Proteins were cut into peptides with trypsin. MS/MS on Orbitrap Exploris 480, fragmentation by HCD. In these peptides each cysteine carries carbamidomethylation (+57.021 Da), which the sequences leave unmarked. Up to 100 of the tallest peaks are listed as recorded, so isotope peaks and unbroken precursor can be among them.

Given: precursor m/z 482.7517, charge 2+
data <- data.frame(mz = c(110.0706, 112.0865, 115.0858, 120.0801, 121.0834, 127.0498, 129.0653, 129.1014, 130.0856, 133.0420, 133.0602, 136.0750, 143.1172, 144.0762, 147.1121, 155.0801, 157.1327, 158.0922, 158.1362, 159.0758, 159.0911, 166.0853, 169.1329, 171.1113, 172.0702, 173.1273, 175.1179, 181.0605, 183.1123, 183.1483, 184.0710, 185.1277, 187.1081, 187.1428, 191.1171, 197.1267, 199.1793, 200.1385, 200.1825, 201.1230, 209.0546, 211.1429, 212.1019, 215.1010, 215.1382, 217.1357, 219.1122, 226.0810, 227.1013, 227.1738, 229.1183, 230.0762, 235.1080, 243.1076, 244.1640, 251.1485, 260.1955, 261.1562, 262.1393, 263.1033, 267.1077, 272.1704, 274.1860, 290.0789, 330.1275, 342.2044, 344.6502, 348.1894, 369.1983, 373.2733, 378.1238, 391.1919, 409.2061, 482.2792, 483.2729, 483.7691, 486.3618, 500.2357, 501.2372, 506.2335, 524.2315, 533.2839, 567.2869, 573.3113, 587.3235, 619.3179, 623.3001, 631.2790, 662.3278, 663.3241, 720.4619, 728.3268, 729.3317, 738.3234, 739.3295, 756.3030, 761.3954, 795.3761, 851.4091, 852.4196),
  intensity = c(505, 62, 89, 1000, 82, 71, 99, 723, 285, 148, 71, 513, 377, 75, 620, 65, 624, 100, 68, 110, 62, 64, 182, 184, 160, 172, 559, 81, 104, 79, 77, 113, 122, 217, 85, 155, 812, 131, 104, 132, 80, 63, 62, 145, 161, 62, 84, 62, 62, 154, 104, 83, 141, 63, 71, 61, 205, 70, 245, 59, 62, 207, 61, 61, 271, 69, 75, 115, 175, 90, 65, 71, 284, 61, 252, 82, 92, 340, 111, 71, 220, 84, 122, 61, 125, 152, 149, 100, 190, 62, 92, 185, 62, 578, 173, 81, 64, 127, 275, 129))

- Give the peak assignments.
  m/z 120.0801: F immonium
m/z 121.0834: F immonium M+1
m/z 129.1014: y1-H2O+
m/z 130.0856: y1-NH3+
m/z 147.1121: y1+
m/z 199.1793: a2+
m/z 200.1825: a2+ M+1
m/z 227.1738: b2+
m/z 262.1393: y2+
m/z 330.1275: int. DVD
m/z 342.2044: b3+
m/z 391.1919: y3-H2O+
m/z 409.2061: y3+
m/z 524.2315: y4+
m/z 623.3001: y5+
m/z 738.3234: y6+
m/z 739.3295: y6+ M+1
m/z 851.4091: y7+
m/z 852.4196: y7+ M+1

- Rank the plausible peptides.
  LLDVDFDK, 99%
Probably co-isolated: AICESLHEFNPMMGHR [z=4] - y1+ 175.1179, b2+ 185.1277, y3+ 369.1983, y4+ 500.2357, y5+ 631.2790, y6+ 728.3268